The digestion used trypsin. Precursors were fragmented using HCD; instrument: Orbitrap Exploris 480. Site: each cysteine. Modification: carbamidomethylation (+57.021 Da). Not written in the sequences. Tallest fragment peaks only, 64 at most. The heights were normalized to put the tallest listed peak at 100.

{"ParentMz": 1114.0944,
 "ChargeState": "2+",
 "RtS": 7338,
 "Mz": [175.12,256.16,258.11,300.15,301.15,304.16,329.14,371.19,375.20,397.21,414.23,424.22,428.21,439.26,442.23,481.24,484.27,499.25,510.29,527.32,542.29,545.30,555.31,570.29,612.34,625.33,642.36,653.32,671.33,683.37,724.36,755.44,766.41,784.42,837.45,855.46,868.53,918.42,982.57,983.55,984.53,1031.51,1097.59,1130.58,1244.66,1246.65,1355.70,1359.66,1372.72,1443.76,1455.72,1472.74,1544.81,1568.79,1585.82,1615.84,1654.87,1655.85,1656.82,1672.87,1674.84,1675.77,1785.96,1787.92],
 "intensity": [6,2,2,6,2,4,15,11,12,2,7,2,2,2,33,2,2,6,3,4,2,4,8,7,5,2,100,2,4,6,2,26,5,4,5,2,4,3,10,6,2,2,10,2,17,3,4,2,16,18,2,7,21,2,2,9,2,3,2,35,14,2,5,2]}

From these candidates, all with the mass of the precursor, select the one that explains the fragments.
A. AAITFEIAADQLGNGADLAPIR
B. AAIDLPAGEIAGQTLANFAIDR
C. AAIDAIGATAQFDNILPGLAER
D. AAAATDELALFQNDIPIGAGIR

C = AAIDAIGATAQFDNILPGLAER. How many b and y ions match? 5 for A, 4 for B, 28 for C and 1 for D.

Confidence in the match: very high
Ion assignments: 175.12 is y1, 304.16 is y2, 375.20 is y3, 545.30 is y5, 642.36 is y6, 755.44 is y7, 868.53 is y8, 982.57 is y9, 1097.59 is y10, 1244.66 is y11, 1372.72 is y12, 1443.76 is y13, 1544.81 is y14, 1615.84 is y15, 1672.87 is y16, 1785.96 is y17, 256.16 is b3, 371.19 is b4, 442.23 is b5, 555.31 is b6, 612.34 is b7, 683.37 is b8, 784.42 is b9, 855.46 is b10, 1130.58 is b12, 1359.66 is b14, 1472.74 is b15, 1585.82 is b16, 625.33 is y6-NH3, 1355.70 is y12-NH3, 1655.85 is y16-NH3, 424.22 is b5-H2O, 766.41 is b9-H2O, 837.45 is b10-H2O, 1455.72 is b15-NH3, 1568.79 is b16-NH3, 414.23 is a5, 527.32 is a6, 300.15 is int(AID)